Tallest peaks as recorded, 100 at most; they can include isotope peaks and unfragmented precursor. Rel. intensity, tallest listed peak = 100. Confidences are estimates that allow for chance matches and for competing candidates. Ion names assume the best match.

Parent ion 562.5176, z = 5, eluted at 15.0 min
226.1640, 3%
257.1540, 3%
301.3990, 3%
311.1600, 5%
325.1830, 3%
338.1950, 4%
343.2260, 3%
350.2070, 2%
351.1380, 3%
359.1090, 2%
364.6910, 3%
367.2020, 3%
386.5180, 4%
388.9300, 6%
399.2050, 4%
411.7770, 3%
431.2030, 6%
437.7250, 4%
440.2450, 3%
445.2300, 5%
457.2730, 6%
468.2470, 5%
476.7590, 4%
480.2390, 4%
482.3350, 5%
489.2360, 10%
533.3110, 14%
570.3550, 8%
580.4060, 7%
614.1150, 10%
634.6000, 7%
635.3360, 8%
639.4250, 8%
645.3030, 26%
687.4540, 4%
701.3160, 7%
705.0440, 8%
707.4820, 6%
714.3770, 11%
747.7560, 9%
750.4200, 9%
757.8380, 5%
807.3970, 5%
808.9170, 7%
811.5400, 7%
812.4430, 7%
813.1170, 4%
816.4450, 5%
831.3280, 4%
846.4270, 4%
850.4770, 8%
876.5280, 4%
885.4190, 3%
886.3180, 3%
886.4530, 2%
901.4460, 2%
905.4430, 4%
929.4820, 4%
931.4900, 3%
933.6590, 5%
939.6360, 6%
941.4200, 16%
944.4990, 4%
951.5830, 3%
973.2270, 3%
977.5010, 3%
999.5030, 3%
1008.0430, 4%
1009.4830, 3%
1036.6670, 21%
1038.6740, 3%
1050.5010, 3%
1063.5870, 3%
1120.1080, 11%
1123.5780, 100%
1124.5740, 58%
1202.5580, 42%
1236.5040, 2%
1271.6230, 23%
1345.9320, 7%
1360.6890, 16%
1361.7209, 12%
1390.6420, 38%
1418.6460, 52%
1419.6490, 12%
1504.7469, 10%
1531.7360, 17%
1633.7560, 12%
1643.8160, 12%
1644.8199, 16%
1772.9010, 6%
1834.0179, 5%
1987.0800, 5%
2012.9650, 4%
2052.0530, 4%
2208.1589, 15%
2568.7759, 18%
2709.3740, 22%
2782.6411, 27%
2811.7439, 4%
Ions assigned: 325.1830 is internal-LNP | 343.2260 is y3+ | 388.9300 is y10+++ | 440.2450 is y4-NH3+ | 457.2730 is y4+ | 482.3350 is internal-KPKK | 570.3550 is y5+ | 580.4060 is internal-PKKLL | 639.4250 is y11++ | 645.3030 is b10++ | 687.4540 is y12-NH3++ | 701.3160 is b11-NH3++ | 757.8380 is b12-NH3++ | 811.5400 is y7+ | 885.4190 is b7-NH3+ | 939.6360 is y8+ | 999.5030 is b16++ | 1036.6670 is y9+ | 1063.5870 is b17++ | 1120.1080 is b18++ | 1202.5580 is b9+ | 1271.6230 is b10-H2O+ | 1390.6420 is a11+ | 1418.6460 is b11+ | 1419.6490 is b11+ 13C | 1531.7360 is b12+ | 1644.8199 is b13+ | 1772.9010 is b14+
ID: ARPEYREWNSELIKPKKLLNPVK
Estimated probability: 0.99
Chemical formula: C129H210N36O34
Calculated monoisotopic mass: 2807.5810 Da
Precursor error: -10.5 ppm
Share of listed intensity explained: 37%
Organism: Rattus norvegicus
Order not shown by the fragments: A1-N9, P21-K23

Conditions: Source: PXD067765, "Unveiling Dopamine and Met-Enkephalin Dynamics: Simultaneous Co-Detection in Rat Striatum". Organism of origin: Rattus norvegicus. Sample conditions: material: striatal slice releasate; extract: C18 microbead capture. A protease was not used on the sample before the peptides were measured. These spectra were measured on timsTOF Pro 2.